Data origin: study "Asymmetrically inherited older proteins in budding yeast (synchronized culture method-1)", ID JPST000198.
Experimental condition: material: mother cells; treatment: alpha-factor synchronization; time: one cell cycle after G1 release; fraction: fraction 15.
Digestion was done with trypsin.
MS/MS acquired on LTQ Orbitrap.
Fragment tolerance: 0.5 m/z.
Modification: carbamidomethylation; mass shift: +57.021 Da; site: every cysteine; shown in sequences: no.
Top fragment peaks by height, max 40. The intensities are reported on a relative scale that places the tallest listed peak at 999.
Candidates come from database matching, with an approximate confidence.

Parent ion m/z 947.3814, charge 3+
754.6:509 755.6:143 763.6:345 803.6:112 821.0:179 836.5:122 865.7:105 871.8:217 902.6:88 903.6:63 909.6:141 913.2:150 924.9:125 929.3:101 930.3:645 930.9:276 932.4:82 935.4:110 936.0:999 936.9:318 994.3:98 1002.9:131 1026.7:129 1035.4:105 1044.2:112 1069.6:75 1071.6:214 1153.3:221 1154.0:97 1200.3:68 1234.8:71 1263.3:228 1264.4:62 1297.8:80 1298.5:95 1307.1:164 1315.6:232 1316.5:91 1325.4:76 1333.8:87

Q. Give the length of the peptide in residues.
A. Length: 25 residues.

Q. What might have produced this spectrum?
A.
1. NNSGYYHNSYDNNNNSNNPGSNSHR [0.99]

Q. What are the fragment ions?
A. y7 = 754.6; y10 = 1069.6; y14^2+ = 763.6; y16^2+ = 902.6; y18^2+ = 1002.9; y19^2+ = 1071.6; y20^2+ = 1153.3; y21^2+ = 1234.8; y22^2+ = 1263.3; y23^3+ = 871.8; y24^3+ = 909.6; b7 = 836.5; b10 = 1200.3; b11 = 1315.6; b16^2+ = 930.3; b18^2+ = 1044.2; b24^2+ = 1333.8; b8-H2O = 932.4; b11-NH3 = 1298.5; y7 13C = 755.6; b11 13C = 1316.5